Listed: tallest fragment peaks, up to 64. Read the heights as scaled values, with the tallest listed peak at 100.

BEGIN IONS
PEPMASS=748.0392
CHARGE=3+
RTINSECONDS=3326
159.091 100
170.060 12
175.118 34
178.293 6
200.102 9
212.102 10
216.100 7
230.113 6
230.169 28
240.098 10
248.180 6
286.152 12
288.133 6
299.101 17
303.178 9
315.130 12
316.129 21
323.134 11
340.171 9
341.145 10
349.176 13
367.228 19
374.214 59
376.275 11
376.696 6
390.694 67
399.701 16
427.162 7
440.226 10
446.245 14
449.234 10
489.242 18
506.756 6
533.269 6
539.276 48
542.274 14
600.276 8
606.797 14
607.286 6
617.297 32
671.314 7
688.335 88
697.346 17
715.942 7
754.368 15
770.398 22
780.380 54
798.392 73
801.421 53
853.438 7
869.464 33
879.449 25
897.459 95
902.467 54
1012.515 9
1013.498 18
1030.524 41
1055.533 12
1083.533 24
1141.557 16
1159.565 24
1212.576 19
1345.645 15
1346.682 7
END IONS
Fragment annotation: 159.091 (imm. W) | 175.118 (y1) | 200.102 (int AQ) | 212.102 (int QT-H2O) | 230.113 (int QT) | 230.169 (intact tag) | 286.152 (y2-NH3) | 288.133 (int WE-CO) | 303.178 (y2) | 315.130 (int AQD) | 316.129 (int WE) | 340.171 (b5-H2O(2+)) | 349.176 (b5(2+)) | 367.228 (b1) | 374.214 (y3) | 390.694 (b6-H2O(2+)) | 399.701 (b6(2+)) | 440.226 (b7-H2O(2+)) | 449.234 (b7(2+)) | 489.242 (y4) | 506.756 (y9-H2O(2+)) | 533.269 (b8-H2O(2+)) | 539.276 (b3) | 542.274 (b8(2+)) | 600.276 (y5-NH3) | 606.797 (b9(2+)) | 617.297 (y5) | 671.314 (y6-NH3) | 688.335 (y6) | 697.346 (b5) | 770.398 (a6) | 780.380 (b6-H2O) | 798.392 (b6) | 801.421 (y7) | 869.464 (a7) | 879.449 (b7-H2O) | 897.459 (b7) | 902.467 (y8) | 1012.515 (y9-H2O) | 1013.498 (y9-NH3) | 1030.524 (y9) | 1083.533 (b8) | 1141.557 (y10-H2O) | 1159.565 (y10) | 1212.576 (b9) | 1345.645 (y11)
Putative peptide: (tmt)-HGDTGTVWEQTLAQDAQR
Probability: 0.99
PTMs: a TMT 6/10/11-plex tag on the N-terminus
Precursor mass error: -0.9 ppm
Explained intensity: 88%
Bond coverage: 15 of 17
Protein match: Tumor necrosis factor receptor superfamily member 19 (Tnfrsf19, Q9JLL3)
Residues: 375-392
Species: Mus musculus
Neutral mass: 2241.096 Da

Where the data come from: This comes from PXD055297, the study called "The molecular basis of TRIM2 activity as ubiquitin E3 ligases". The study covers Homo sapiens and Mus musculus. Conditions of this sample: method: TMT isobaric labelling, high pH reversed-phase fractionation, nanoLC-MS/MS DDA; fraction: fraction 7. Proteins were cut into peptides with trypsin. Which fragmentation method? HCD.